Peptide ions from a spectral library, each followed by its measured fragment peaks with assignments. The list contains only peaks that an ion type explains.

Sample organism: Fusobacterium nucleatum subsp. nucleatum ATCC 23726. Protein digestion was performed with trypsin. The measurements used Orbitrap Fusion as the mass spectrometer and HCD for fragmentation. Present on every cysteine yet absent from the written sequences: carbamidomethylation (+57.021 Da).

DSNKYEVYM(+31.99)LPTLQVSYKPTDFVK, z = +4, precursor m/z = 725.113
171.112 15 internal PT-CO
181.097 18 internal PT-H2O
199.108 22 internal PT
242.150 11 internal LQ
246.182 10 y2
293.114 9 internal YE
294.182 20 internal LPT-H2O
299.105 13 internal YM(+31.99)-CO
312.192 13 internal LPT
314.136 8 internal PTD
327.102 41 internal YM(+31.99)
343.199 7 internal TLQ
392.182 7 internal YEV
393.250 17 y3
426.173 8 internal VYM(+31.99)
440.251 40 internal PTLQ
445.206 10 b4
461.206 11 internal PTDF
539.319 23 internal PTLQV
541.635 21 y14^3
560.277 10 internal PTDFV
608.275 17 b5
626.350 7 internal PTLQVS
688.367 13 y6-H2O
706.380 73 y6
712.896 21 y12^2
737.314 44 b6
763.418 19 y13^2
802.934 7 y14-H2O^2
803.437 9 y14-NH3^2
808.389 7 a7
811.946 100 y14^2
818.378 11 b7-H2O
834.474 22 y7
836.385 62 b7
868.485 18 y15^2
982.419 8 b8-NH3
997.539 20 y8
999.445 39 b8
1084.572 69 y9
1162.478 31 b9
1183.643 37 y10
1294.671 12 y11-NH3
1311.707 17 y11
1424.783 7 y12
Estimated probability: 0.90